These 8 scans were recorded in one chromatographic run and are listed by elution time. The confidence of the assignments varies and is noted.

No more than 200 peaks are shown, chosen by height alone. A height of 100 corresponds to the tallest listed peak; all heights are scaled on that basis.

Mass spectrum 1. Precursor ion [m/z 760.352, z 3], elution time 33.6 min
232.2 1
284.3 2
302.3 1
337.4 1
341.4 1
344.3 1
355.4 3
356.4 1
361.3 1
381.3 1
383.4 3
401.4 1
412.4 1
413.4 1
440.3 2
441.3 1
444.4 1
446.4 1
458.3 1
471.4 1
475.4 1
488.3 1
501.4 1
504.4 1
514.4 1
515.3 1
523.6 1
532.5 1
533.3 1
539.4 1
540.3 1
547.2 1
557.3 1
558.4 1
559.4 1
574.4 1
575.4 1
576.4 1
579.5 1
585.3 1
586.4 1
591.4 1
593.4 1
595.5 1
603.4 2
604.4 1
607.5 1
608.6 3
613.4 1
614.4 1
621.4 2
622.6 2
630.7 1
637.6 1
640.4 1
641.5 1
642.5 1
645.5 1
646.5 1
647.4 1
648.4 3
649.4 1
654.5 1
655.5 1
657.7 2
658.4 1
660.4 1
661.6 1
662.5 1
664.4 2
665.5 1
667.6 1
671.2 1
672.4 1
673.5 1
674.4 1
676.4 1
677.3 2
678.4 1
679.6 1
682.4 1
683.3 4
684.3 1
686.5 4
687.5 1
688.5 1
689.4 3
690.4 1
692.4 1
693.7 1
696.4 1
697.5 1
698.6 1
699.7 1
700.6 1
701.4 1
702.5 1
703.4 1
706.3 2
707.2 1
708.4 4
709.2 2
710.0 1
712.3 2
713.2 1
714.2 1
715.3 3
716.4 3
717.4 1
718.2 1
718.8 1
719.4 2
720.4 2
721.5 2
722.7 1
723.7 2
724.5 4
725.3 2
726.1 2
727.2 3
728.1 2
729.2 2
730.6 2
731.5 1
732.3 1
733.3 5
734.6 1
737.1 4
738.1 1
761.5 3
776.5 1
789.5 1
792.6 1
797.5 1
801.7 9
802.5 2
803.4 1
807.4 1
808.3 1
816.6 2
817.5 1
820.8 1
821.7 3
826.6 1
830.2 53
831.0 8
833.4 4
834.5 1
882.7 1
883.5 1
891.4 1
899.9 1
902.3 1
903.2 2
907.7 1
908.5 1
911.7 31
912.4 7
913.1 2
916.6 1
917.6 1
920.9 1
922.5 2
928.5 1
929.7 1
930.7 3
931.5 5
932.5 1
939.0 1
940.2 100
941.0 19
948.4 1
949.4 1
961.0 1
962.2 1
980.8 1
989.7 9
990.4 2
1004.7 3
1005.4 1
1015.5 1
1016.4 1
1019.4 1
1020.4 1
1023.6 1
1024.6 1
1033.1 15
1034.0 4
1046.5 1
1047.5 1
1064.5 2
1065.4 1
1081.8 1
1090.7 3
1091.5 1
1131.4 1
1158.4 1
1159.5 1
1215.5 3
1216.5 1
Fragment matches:
284.3  b(3)-H2O
621.4  b(6)
648.4  y(5)
649.4  y(5) 13C
686.5  y(12)^2
719.4  y(6)
737.1  y(13)^2
801.7  y(14)^2
830.2  y(15)^2
833.4  y(7)
834.5  y(7) 13C
911.7  y(16)^2
940.2  y(17)^2
989.7  y(18)^2
1033.1  y(19)^2
1090.7  y(20)^2
1215.5  y(11)
1216.5  y(11) 13C
Proposed peptide: VDSVGYGETRPVADNATEE(cam)GR (prob. 0.35); VDSVGYGETRPVADNATE(cam)EGR (prob. 0.35)
Localization is not certain.
Precursor neutral mass: 2278.034 Da

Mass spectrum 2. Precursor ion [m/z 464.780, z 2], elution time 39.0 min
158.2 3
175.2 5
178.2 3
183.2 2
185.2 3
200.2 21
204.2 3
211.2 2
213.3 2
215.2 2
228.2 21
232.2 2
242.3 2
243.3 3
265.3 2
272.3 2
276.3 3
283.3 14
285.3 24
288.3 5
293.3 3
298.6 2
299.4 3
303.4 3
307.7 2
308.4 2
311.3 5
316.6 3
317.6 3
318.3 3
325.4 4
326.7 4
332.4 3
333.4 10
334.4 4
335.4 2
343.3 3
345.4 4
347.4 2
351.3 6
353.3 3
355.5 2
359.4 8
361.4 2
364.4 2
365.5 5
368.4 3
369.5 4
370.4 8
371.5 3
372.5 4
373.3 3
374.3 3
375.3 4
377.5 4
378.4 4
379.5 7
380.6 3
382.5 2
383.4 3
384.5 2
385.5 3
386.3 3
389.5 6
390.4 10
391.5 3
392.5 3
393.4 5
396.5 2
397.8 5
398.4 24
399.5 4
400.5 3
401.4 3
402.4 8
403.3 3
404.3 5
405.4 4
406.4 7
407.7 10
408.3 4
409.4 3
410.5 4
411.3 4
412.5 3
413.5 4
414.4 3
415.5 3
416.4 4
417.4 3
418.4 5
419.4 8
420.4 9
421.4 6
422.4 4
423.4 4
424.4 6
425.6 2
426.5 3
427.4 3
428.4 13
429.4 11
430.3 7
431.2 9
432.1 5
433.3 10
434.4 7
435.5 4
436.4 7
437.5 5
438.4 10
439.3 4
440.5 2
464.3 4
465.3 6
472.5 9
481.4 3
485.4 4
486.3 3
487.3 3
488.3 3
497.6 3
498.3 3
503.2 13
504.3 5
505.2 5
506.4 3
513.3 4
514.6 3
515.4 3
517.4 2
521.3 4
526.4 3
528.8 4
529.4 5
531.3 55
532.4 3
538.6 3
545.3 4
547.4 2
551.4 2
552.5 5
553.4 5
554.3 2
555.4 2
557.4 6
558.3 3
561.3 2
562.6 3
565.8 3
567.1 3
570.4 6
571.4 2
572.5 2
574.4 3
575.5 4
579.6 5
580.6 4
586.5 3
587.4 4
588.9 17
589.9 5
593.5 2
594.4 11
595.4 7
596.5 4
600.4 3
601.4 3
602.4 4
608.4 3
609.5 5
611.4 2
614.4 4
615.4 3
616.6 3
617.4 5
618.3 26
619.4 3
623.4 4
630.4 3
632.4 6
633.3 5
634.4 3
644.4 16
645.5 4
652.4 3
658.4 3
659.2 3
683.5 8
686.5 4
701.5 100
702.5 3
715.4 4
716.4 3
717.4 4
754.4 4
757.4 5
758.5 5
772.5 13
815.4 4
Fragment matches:
175.2  y(1)
200.2  a(2)
228.2  b(2)
285.3  b(3)
288.3  y(2)
359.4  y(3)
398.4  b(4)
399.5  b(4) 13C
531.3  y(5)
532.4  y(5) 13C
644.4  y(6)
645.5  y(6) 13C
701.5  y(7)
702.5  y(7) 13C
772.5  y(8)
Proposed peptide: (cam)-VAGLATALR (prob. 0.85)
Elemental formula: C40H73N13O12 | Calculated mass: 927.5502 Da | Share of listed intensity explained: 27% | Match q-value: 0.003 | Organism: Pseudomonas putida | Precursor neutral mass: 927.545 Da | Order not fixed by the main ion series: A5-T6

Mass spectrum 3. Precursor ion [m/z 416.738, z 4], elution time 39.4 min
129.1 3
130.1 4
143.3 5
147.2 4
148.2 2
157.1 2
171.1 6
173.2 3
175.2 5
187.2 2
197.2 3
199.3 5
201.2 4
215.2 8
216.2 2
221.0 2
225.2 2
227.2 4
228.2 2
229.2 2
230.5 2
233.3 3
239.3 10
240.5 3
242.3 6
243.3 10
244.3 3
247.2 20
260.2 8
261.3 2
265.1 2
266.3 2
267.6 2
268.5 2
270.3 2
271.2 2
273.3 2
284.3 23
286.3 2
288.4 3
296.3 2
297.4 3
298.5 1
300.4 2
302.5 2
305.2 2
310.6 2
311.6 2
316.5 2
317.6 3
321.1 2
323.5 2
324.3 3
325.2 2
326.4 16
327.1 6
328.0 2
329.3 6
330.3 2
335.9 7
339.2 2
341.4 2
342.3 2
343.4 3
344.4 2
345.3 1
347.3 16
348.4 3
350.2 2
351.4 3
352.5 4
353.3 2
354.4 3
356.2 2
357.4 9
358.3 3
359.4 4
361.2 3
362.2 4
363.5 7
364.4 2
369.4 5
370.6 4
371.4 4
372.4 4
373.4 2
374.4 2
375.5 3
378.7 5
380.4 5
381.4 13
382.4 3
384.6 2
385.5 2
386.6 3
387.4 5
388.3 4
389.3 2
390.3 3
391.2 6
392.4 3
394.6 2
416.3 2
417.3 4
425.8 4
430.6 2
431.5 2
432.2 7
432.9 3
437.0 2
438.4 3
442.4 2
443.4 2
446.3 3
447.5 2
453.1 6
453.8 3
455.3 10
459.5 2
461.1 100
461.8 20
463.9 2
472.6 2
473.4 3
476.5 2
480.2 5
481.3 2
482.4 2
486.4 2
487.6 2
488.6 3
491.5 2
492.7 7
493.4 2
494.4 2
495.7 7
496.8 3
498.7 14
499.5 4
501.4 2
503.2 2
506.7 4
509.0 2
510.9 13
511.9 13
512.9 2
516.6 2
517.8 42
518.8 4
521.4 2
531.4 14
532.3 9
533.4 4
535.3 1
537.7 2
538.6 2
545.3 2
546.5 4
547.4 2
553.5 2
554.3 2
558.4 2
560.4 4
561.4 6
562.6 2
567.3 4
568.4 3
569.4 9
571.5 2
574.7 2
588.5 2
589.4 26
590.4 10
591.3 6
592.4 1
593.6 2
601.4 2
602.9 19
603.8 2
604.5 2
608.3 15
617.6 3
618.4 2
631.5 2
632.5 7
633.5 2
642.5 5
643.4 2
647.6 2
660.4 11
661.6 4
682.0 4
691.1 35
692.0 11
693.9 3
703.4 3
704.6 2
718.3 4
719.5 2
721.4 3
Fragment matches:
147.2  y(1)
243.3  y(2)-NH3
260.2  y(2)
284.3  b(3)
347.3  y(3)
381.4  b(4)
382.4  b(4) 13C
461.1  y(12)^3
498.7  y(13)^3
517.8  y(14)^3
531.4  y(5)
602.9  b(11)^2
660.4  y(6)
661.6  y(6) 13C
691.1  y(12)^2
Proposed peptide: LGIPSKH(cam)DVEALSIK (prob. 0.25); LGIPSKHD(cam)VEALSIK (prob. 0.25); LGIPSK(cam)HDVEALSIK (prob. 0.20)
Localization is not certain.
Precursor neutral mass: 1662.923 Da

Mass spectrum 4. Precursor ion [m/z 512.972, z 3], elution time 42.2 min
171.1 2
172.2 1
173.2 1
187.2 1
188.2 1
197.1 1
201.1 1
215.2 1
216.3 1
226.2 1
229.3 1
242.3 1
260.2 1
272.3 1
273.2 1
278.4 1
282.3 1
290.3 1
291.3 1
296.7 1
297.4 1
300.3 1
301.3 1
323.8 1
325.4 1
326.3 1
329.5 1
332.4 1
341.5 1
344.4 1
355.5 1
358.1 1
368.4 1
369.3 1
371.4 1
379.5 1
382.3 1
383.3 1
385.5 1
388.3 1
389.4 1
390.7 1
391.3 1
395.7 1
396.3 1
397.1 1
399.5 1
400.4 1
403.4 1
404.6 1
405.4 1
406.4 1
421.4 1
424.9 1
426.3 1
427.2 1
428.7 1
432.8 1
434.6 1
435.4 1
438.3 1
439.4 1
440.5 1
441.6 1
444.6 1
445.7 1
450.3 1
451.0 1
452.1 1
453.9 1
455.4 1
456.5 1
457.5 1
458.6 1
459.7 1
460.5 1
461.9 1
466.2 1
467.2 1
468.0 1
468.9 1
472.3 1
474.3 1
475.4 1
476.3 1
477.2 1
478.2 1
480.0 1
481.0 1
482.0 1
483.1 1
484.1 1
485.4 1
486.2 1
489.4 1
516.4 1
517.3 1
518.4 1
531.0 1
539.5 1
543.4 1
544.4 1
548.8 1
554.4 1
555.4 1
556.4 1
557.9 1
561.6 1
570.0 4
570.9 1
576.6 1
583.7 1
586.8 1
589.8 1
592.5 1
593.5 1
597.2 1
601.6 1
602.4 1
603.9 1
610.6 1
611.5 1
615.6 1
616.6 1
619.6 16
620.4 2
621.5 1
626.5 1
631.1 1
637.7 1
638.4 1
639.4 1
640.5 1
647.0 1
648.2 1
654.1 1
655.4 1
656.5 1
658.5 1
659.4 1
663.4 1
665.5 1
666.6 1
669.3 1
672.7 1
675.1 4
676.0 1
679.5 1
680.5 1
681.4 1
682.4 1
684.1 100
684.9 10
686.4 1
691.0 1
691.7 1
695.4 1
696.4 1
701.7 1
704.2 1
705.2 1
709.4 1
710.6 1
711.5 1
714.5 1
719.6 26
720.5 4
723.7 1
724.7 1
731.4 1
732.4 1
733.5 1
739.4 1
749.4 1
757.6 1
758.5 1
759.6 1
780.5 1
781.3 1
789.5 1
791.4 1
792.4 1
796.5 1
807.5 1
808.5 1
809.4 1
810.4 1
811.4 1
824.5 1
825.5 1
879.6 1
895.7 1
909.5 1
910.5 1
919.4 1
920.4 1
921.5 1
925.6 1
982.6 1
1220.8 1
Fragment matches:
171.1  b(2)
570.0  y(10)^2
619.6  y(11)^2
675.1  y(12)-H2O^2
684.1  y(12)^2
719.6  y(13)^2
Proposed peptide: VAEVRPQVN(deam)GIILK (prob. 0.80)
Precursor neutral mass: 1535.894 Da

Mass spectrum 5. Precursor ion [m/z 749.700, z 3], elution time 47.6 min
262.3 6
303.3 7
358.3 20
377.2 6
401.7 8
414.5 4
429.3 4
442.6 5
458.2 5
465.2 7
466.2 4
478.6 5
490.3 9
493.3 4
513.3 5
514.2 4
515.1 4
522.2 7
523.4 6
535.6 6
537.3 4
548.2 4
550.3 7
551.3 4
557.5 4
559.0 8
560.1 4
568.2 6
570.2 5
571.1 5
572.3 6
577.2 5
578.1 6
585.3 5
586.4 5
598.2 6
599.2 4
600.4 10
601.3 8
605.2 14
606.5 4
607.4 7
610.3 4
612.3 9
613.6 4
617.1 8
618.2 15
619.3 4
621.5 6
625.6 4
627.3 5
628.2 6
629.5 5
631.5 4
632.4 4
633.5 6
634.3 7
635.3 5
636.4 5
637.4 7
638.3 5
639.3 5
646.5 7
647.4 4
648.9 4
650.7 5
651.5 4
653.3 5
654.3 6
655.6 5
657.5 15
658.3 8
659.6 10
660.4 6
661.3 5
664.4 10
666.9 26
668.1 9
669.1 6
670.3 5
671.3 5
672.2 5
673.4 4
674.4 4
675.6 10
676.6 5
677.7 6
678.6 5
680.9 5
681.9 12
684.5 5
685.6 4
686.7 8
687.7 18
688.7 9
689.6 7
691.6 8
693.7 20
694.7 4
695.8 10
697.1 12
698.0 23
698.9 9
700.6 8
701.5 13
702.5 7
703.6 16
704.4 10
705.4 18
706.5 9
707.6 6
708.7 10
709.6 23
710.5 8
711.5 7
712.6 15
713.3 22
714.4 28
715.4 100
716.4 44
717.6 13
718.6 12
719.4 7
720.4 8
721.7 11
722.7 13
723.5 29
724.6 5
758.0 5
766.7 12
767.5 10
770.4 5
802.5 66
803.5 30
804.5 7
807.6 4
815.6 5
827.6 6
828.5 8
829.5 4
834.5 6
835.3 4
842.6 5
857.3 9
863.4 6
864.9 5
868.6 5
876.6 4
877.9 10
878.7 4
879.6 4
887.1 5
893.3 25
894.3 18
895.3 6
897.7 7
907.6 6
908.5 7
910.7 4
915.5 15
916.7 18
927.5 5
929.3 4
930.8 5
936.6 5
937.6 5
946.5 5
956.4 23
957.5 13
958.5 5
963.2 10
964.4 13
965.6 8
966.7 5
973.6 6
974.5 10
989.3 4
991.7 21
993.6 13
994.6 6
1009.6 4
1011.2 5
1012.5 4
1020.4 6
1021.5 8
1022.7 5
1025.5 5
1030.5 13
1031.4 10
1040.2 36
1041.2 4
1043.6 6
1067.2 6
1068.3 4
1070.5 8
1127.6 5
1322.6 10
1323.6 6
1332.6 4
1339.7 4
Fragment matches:
358.3  y(6)^2
401.7  y(7)^2
490.3  y(4)
618.2  y(5)
619.3  y(5) 13C
666.9  b(11)^2
671.3  b(5)
695.8  y(13)^2
714.4  b(12)-H2O^2
715.4  y(6)
716.4  y(6) 13C
723.5  b(12)^2
802.5  y(7)
803.5  y(7) 13C
915.5  y(8)
956.4  b(7)
957.5  b(7) 13C
993.6  b(17)^2
1030.5  y(9)
1043.6  b(8)
1332.6  b(11)
Proposed peptide: (cam)-KELQDWVSSSDLSPQDISR (prob. 0.25); KELQD(cam)WVSSSDLSPQDISR (prob. 0.20); KE(cam)LQDWVSSSDLSPQDISR (prob. 0.15); K(cam)ELQDWVSSSDLSPQDISR (prob. 0.15)
Localization is not certain.
Precursor neutral mass: 2246.078 Da

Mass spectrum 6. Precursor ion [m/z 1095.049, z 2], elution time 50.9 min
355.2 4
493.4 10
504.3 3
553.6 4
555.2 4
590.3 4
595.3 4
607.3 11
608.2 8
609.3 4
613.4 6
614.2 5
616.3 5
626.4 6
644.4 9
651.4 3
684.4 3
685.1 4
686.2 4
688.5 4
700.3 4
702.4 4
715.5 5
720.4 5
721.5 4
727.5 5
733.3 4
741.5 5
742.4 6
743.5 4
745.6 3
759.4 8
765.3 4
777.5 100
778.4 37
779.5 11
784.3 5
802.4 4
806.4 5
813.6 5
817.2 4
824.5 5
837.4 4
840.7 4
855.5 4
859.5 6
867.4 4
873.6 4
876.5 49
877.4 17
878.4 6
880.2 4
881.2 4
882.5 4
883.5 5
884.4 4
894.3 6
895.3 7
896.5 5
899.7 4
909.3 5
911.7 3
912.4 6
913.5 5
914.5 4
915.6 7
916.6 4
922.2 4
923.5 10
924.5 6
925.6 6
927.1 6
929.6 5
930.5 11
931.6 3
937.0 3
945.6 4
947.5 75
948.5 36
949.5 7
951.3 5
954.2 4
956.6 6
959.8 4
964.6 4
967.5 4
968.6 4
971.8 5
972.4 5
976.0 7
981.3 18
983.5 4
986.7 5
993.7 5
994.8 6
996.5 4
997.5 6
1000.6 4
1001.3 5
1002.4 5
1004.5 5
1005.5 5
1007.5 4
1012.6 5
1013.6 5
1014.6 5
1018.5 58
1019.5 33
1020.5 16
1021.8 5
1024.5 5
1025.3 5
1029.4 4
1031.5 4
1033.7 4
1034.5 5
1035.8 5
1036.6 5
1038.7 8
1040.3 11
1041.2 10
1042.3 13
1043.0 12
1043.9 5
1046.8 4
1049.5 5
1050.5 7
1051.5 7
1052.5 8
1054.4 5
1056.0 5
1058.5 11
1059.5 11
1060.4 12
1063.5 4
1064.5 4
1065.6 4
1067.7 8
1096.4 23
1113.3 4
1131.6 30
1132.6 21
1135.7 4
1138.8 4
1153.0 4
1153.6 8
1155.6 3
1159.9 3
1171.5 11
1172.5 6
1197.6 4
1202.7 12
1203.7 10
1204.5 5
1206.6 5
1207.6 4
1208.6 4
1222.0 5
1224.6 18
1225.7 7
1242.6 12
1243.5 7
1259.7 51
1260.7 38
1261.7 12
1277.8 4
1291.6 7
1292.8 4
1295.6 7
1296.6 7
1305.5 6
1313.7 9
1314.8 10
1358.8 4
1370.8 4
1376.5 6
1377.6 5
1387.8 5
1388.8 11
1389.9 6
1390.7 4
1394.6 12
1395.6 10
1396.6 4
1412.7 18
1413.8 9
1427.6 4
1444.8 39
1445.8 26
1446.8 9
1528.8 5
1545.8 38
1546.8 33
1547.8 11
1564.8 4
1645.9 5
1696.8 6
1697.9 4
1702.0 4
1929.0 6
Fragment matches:
493.4  y(5)
590.3  y(6)-NH3
607.3  y(6)
616.3  a(7)
626.4  b(7)-H2O
644.4  b(7)
702.4  y(7)-H2O
720.4  y(7)
759.4  y(8)-H2O
777.5  y(8)
778.4  y(8) 13C
784.3  b(9)-H2O
802.4  b(9)
859.5  y(9)-NH3
876.5  y(9)
877.4  y(9) 13C
912.4  b(10)-H2O
923.5  y(21)^2
930.5  b(10) or y(10)-NH3
947.5  y(10)
948.5  y(10) 13C
981.3  y(22)^2
1000.6  y(11)-H2O
1018.5  y(11)
1019.5  y(11) 13C
1058.5  b(12)
1131.6  y(12)
1132.6  y(12) 13C
1153.6  b(13)-H2O
1171.5  b(13)
1172.5  b(13) 13C
1202.7  y(13)
1203.7  y(13) 13C
1224.6  b(14)-H2O
1225.7  b(14)-H2O 13C
1242.6  b(14)
1243.5  b(14) 13C
1259.7  y(14)
1260.7  y(14) 13C
1313.7  b(15)
1370.8  y(15)-NH3
1387.8  y(15)
1412.7  b(16)
1413.8  b(16) 13C
1444.8  y(16)
1445.8  y(16) 13C
1528.8  y(17)-NH3
1545.8  y(17)
1546.8  y(17) 13C
1564.8  b(18)-H2O
1696.8  b(19)
1697.9  b(19) 13C
1702.0  y(19)
Proposed peptide: LDN(deam)GSGVTGQGALAAVGLNSGTTK (prob. 0.98)
Elemental formula: C90H153N27O36 | Calculated mass: 2188.0972 Da | Share of listed intensity explained: 54% | Organism: Pseudomonas putida | Precursor neutral mass: 2188.083 Da | Order not fixed by the main ion series: L1-D2, G4-S5, G6-V7, S20-K24

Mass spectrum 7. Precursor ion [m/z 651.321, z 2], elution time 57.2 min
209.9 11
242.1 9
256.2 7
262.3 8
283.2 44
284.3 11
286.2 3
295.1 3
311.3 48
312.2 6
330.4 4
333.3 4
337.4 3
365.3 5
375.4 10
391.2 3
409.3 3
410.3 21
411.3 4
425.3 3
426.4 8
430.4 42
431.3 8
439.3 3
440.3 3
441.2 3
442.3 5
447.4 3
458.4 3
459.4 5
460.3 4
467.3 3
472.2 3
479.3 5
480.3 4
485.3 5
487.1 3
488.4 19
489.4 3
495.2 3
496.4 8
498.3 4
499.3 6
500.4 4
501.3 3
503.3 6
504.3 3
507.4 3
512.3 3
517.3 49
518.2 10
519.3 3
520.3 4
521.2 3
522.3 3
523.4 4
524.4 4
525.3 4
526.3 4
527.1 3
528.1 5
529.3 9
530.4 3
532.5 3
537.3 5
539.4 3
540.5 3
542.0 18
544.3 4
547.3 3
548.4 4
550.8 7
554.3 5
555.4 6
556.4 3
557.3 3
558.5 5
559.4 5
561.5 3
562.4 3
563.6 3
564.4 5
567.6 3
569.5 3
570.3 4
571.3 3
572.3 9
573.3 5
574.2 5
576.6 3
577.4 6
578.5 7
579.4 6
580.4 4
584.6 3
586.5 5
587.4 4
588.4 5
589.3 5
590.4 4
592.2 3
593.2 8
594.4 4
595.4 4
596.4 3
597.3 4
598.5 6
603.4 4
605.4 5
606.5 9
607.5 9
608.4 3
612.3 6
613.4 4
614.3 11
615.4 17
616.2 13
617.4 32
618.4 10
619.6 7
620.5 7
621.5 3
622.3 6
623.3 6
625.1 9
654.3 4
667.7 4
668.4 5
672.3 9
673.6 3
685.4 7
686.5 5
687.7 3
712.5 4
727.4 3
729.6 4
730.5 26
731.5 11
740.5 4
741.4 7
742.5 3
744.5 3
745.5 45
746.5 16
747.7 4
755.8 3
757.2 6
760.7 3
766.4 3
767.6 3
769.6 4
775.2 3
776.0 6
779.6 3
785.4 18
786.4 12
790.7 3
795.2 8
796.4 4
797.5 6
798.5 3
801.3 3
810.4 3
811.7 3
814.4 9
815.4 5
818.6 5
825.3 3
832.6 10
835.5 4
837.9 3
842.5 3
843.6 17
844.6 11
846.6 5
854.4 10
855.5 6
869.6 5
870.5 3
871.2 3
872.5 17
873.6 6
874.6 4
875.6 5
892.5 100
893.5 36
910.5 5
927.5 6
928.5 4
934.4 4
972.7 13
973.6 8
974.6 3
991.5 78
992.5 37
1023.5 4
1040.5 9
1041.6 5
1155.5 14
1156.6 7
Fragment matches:
283.2  a(2)
311.3  b(2)
333.3  y(2)
410.3  b(3)
411.3  b(3) 13C
430.4  y(3)
431.3  y(3) 13C
517.3  y(4)
518.2  y(4) 13C
529.3  a(4)
654.3  b(5)-H2O
672.3  b(5)
727.4  y(6)-H2O
745.5  y(6)
746.5  y(6) 13C
785.4  b(6)
786.4  b(6) 13C
854.4  b(7)-H2O
855.5  b(7)-H2O 13C
872.5  b(7)
873.6  b(7) 13C
892.5  y(7)
893.5  y(7) 13C
991.5  y(8)
992.5  y(8) 13C
1155.5  b(9)
1156.6  b(9) 13C
Proposed peptide: FYVFDLSPE(cam)K (prob. 0.75)
Precursor neutral mass: 1300.627 Da

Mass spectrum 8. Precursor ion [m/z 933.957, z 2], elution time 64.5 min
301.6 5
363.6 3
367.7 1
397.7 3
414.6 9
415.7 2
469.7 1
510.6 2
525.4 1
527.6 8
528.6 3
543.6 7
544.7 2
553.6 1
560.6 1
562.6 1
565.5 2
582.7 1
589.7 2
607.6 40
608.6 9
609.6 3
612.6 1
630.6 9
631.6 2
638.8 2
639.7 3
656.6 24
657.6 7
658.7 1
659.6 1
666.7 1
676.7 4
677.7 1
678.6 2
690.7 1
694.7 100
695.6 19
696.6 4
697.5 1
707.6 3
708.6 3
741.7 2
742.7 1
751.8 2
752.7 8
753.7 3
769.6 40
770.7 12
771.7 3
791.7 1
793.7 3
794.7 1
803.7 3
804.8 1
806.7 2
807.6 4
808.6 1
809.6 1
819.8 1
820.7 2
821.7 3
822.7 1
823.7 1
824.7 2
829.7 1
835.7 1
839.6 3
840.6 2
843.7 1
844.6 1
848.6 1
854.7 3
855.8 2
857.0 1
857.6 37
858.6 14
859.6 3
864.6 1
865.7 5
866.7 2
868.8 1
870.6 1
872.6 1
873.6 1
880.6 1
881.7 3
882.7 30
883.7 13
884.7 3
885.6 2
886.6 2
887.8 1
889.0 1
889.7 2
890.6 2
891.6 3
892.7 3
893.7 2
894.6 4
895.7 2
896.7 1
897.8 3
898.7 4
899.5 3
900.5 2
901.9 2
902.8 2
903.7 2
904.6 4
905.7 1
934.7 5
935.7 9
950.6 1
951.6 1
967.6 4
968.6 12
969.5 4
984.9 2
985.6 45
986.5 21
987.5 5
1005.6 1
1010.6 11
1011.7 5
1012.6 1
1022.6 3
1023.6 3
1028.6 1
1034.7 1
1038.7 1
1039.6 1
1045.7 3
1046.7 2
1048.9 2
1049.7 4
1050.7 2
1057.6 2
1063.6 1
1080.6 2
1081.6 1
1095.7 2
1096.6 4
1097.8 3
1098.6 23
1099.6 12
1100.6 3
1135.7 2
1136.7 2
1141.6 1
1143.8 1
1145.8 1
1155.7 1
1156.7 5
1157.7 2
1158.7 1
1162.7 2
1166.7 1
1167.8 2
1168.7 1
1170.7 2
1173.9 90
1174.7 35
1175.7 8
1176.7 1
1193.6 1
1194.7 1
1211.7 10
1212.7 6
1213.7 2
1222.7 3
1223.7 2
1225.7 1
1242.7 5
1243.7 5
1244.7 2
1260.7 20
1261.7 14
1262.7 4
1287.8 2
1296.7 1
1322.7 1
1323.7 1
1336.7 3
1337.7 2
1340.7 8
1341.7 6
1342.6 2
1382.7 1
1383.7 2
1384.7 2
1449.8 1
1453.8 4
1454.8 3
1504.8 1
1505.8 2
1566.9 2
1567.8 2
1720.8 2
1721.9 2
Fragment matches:
414.6  b(3)
415.7  b(3) 13C
527.6  b(4)
528.6  b(4) 13C
607.6  y(5)
608.6  y(5) 13C
656.6  b(5)
657.6  b(5) 13C
694.7  y(6)
695.6  y(6) 13C
752.7  b(6)-NH3
753.7  b(6)-NH3 13C
769.6  b(6)
770.7  b(6) 13C
857.6  y(7)
858.6  y(7) 13C
865.7  b(7)-NH3
866.7  b(7)-NH3 13C
882.7  b(7)
883.7  b(7) 13C
967.6  y(8)-H2O
968.6  y(8)-NH3
969.5  y(8)-NH3 13C
985.6  y(8)
986.5  y(8) 13C
1010.6  b(8)
1011.7  b(8) 13C
1080.6  y(9)-H2O
1081.6  y(9)-H2O 13C
1098.6  y(9)
1099.6  y(9) 13C
1156.7  b(9)-NH3
1157.7  b(9)-NH3 13C
1173.9  b(9)
1174.7  b(9) 13C
1211.7  y(10)
1212.7  y(10) 13C
1260.7  b(10)
1261.7  b(10) 13C
1453.8  y(12)
1454.8  y(12) 13C
1566.9  y(13)
1567.8  y(13) 13C
Proposed peptide: (cam)-NELLELIQYSPM(ox)SEK (prob. 0.70); NE(cam)LLELIQYSPM(ox)SEK (prob. 0.05)
Localization is not certain.
Precursor neutral mass: 1865.899 Da

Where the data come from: Organism: Pseudomonas putida KT2440. Recorded for this sample: strain: KT2440; material: PHA granules; medium: M63 nitrogen-limited minimal medium with 15 mM sodium octanoate; time: 24 hours; extract: sucrose gradient granule isolation. Digest: trypsin. Instrument and fragmentation method: LTQ Orbitrap Velos, CID. MS2 resolution: low (0.5 m/z tolerance).